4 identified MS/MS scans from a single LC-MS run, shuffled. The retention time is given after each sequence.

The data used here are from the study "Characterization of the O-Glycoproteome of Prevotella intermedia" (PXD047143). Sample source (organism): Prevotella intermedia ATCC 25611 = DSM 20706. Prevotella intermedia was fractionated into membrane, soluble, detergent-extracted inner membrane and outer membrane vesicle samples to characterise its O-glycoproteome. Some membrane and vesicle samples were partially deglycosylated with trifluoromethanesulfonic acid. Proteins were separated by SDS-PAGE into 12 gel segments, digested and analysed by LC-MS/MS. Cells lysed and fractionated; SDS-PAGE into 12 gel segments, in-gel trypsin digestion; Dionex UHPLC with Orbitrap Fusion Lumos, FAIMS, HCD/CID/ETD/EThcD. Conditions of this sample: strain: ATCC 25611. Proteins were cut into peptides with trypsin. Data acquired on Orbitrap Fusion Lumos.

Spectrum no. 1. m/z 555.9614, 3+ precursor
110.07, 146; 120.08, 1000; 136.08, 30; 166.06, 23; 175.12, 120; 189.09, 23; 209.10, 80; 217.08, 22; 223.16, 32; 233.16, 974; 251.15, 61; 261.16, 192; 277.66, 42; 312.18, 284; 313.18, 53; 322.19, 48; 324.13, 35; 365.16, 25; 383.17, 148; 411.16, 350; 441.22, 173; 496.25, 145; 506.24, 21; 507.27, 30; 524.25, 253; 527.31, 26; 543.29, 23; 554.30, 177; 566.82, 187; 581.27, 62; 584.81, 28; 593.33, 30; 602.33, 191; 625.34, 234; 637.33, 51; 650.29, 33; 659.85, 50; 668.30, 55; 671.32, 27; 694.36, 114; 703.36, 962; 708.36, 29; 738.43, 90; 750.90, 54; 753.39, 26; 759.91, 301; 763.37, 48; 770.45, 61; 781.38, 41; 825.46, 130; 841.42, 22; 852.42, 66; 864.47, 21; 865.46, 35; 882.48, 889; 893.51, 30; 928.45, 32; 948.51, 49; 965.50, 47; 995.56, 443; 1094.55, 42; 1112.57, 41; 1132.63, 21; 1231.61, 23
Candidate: FLSDAHLGSLAIEHR
How sure: firm, 99%
Fragment annotation: 175.12 y1, 312.18 y2, 441.22 y3, 554.30 y4, 277.66 y4(2+), 625.34 y5, 313.18 y5(2+), 738.43 y6, 825.46 y7, 882.48 y8, 995.56 y9, 1132.63 y10, 566.82 y10(2+), 602.33 y11(2+), 659.85 y12(2+), 703.36 y13(2+), 759.91 y14(2+), 261.16 b2, 671.32 b6, 841.42 b8, 928.45 b9, 1112.57 b11, 864.47 y8-H2O, 593.33 y11-H2O(2+), 694.36 y13-H2O(2+), 750.90 y14-H2O(2+), 233.16 a2, 209.10 int(AH), 223.16 int(HL-CO), 251.15 int(HL), 322.19 int(AHL), 324.13 int(DAH), 411.16 int(SDAH), 110.07 immonium H, 120.08 immonium F
Eluted at 33.3 min

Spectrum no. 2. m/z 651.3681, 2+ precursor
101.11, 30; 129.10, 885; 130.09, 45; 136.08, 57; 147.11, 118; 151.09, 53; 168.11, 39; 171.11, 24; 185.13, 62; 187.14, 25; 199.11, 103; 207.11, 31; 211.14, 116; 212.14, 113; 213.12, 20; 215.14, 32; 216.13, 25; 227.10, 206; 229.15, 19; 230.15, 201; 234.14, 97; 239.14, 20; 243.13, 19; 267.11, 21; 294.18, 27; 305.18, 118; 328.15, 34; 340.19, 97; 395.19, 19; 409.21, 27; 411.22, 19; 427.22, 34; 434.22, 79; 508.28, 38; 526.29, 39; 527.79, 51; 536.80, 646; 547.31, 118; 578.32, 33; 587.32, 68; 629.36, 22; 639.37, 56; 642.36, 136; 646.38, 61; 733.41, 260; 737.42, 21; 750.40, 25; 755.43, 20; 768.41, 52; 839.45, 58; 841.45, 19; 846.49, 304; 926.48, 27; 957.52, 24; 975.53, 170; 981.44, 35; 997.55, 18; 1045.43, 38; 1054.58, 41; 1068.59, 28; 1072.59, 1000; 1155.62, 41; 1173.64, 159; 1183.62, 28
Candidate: KTPELSVLEASK
How sure: firm, 99%
Fragment annotation: 147.11 y1, 234.14 y2, 305.18 y3, 434.22 y4, 547.31 y5, 646.38 y6, 733.41 y7, 846.49 y8, 975.53 y9, 1072.59 y10, 536.80 y10(2+), 1173.64 y11, 587.32 y11(2+), 230.15 b2, 755.43 b7, 997.55 b9, 1068.59 b10, 1155.62 b11, 578.32 b11(2+), 129.10 y1-H2O, 130.09 y1-NH3, 216.13 y2-H2O, 957.52 y9-H2O, 1054.58 y10-H2O, 527.79 y10-H2O(2+), 212.14 b2-H2O, 213.12 b2-NH3, 737.42 b7-H2O, 526.29 b10-NH3(2+), 101.11 a1, 642.36 precursor-H2O(2+), 171.11 int(TP-CO), 199.11 int(TP), 215.14 int(EL-CO), 227.10 int(PE), 243.13 int(EL), 328.15 int(TPE), 340.19 int(PEL), 427.22 int(PELS), 639.37 int(PELSVL)
Eluted at 28.7 min

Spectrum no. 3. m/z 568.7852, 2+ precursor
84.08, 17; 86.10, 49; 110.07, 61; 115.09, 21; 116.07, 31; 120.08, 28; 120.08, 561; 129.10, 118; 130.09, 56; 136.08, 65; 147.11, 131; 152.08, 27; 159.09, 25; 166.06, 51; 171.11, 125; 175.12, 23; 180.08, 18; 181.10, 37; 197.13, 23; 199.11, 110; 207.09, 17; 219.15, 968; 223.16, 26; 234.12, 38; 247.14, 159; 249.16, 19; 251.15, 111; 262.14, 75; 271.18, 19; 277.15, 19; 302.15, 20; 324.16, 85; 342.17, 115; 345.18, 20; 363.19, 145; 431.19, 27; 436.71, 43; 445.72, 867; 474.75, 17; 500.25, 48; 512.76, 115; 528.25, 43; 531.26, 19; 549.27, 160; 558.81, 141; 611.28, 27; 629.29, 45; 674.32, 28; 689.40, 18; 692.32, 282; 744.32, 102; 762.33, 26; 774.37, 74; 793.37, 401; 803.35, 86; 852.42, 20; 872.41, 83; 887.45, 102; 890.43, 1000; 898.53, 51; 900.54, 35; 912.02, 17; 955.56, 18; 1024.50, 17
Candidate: FVPTE(+14.02)WTDK
How sure: good, 90%
Fragment annotation: 147.11 y1, 262.14 y2, 363.19 y3, 549.27 y4, 692.32 y5, 793.37 y6, 890.43 y7, 445.72 y7(2+), 247.14 b2, 129.10 y1-H2O, 130.09 y1-NH3, 345.18 y3-H2O, 531.26 y4-H2O, 674.32 y5-H2O, 872.41 y7-H2O, 436.71 y7-H2O(2+), 219.15 a2, 171.11 int(PT-CO), 181.10 int(PT-H2O), 197.13 int(VP), 199.11 int(PT), 324.16 int(PTE(+14.02)-H2O), 342.17 int(PTE(+14.02)), 431.19 int(TE(+14.02)W), 528.25 int(PTE(+14.02)W), 629.29 int(PTE(+14.02)WT), 744.32 int(PTE(+14.02)WTD), 84.08 immonium K-NH3, 120.08 immonium F, 159.09 immonium W
Eluted at 35.5 min

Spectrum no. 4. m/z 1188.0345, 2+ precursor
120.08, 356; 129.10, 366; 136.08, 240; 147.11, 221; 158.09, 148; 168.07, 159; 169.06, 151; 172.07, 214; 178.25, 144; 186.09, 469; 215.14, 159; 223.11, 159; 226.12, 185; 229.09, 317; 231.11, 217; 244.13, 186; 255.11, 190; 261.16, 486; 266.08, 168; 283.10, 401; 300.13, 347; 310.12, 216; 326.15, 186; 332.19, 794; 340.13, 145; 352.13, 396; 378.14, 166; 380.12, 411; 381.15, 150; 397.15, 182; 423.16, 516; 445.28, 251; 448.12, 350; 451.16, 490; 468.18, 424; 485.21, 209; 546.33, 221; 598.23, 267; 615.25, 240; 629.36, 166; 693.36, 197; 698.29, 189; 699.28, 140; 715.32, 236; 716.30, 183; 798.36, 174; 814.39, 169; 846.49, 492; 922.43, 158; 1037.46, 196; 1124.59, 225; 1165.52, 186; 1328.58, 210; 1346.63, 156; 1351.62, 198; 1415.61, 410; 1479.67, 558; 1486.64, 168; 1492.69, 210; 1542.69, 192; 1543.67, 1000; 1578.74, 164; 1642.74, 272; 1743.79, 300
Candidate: NANGGAFTVGASYQN(+0.98)NDM(+15.99)TIANK
How sure: good, 90%
Competing matches: NANGGAFTVGASYQNN(+0.98)DM(+15.99)TIANK (speculative, 5%)
The peaks do not settle the modification site.
Fragment annotation, assuming the first: 147.11 y1, 261.16 y2, 332.19 y3, 445.28 y4, 546.33 y5, 693.36 y6, 922.43 y8, 1037.46 y9, 1165.52 y10, 1328.58 y11, 1415.61 y12, 1486.64 y13, 1543.67 y14, 1642.74 y15, 1743.79 y16, 186.09 b2, 300.13 b3, 485.21 b6, 129.10 y1-H2O, 244.13 y2-NH3, 629.36 y6-CH4SO, 1351.62 y12-CH4SO, 1479.67 y14-CH4SO, 1578.74 y15-CH4SO, 169.06 b2-NH3, 283.10 b3-NH3, 340.13 b4-NH3, 397.15 b5-NH3, 468.18 b6-NH3, 615.25 b7-NH3, 715.32 b8-H2O, 716.30 b8-NH3, 814.39 b9-H2O, 158.09 a2, 172.07 int(NG), 215.14 int(TI), 229.09 int(NGG), 120.08 immonium F, 136.08 immonium Y
Eluted at 33.7 min